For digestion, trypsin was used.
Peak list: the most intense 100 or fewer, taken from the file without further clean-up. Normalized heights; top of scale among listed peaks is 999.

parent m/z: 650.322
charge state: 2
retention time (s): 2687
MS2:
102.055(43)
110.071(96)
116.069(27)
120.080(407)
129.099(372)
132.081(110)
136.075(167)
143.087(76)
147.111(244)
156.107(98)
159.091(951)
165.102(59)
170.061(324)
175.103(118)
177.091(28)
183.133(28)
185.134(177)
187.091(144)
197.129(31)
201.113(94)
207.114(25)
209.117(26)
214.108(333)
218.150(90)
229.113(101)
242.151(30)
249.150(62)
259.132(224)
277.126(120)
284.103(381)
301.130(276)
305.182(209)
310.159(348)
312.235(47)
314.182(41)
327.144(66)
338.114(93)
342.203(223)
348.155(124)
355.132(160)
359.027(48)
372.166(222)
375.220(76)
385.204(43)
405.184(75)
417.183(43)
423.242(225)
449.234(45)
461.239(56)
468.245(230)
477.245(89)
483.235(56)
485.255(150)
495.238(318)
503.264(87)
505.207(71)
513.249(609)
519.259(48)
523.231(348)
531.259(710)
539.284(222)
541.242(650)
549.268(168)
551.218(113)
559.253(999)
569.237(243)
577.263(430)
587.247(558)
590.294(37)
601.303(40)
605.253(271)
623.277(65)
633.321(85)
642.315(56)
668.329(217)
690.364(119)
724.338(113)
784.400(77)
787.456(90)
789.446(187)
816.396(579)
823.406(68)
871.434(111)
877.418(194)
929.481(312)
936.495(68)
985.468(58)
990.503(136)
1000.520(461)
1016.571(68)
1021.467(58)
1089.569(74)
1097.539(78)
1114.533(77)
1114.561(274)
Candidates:
1. WNALFEAYSAK - almost certain, 99%
Formula: C62H86N14O17 | Intensity explained: 23% | Cleavages seen: 9 of 10 | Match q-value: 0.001
Labelled peaks: y(1) = 147.111, y(2) = 218.150, y(3) = 305.182, y(4) = 468.245, y(5) = 539.284, y(6) = 668.329, b(2) = 301.130, b(3) = 372.166, b(4) = 485.255, b(2)-NH3 = 284.103, internal FEA = 348.155, internal ALFE = 461.239, imm E = 102.055, imm F = 120.080, imm Y = 136.075, imm W = 159.091